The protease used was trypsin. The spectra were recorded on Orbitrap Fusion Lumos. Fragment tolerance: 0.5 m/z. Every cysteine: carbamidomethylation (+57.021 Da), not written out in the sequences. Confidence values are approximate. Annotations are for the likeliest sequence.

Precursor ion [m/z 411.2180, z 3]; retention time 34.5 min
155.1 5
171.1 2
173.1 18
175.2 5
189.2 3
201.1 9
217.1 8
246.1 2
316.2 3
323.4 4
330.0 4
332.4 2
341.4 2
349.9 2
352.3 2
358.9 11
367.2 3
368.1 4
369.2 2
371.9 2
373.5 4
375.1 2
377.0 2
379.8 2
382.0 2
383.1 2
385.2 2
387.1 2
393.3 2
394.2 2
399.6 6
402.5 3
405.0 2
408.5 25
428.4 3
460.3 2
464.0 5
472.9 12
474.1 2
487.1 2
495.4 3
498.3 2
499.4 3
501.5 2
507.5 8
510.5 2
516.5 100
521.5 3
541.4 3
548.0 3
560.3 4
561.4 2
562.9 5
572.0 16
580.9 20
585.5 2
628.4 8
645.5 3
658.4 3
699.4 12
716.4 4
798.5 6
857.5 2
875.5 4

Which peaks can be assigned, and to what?
175.2 is y1 | 645.5 is y5 | 323.4 is y5++ | 716.4 is y6 | 358.9 is y6++ | 408.5 is y7++ | 472.9 is y8++ | 516.5 is y9++ | 580.9 is y10++ | 201.1 is b2 | 541.4 is y4-NH3 | 628.4 is y5-NH3 | 699.4 is y6-NH3 | 572.0 is y10-H2O++ | 173.1 is a2

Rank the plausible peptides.
AESEVASLNRR
Chance of being right: 99%

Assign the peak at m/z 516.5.
m/z 516.5 represents y9++, namely the last 9 residues (SEVASLNRR), charge 2+.

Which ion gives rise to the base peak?
m/z 516.5 = y9++; the last 9 residues (SEVASLNRR), charge 2+.

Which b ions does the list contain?
b2.